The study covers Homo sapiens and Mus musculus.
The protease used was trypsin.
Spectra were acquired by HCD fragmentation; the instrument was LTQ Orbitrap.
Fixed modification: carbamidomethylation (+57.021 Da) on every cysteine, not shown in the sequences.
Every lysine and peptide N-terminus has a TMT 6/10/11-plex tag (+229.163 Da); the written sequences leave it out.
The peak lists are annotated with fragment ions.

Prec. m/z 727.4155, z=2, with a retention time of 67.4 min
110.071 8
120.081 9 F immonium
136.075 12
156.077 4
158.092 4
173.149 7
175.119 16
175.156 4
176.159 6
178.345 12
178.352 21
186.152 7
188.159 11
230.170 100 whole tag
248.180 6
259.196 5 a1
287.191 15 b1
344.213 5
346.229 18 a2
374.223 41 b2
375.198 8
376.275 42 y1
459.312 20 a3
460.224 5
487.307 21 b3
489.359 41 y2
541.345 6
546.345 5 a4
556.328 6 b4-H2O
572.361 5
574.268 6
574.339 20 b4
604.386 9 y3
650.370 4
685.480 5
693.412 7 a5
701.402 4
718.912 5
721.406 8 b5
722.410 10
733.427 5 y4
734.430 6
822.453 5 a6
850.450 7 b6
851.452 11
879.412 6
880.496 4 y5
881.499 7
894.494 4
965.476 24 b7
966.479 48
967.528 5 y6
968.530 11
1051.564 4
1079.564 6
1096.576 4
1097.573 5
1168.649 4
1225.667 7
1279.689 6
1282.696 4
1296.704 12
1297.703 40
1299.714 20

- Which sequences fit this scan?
  1. GSISFEDLK (prob. 99%)

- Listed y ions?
  y1, y2, y3, y4, y5 and y6.

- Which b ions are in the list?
  b1, b2, b3, b4, b5, b6 and b7.

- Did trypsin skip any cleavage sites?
  No missed sites.

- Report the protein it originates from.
  2-5A-dependent ribonuclease (RNASEL, Q05823, Homo sapiens), residues 535 to 543.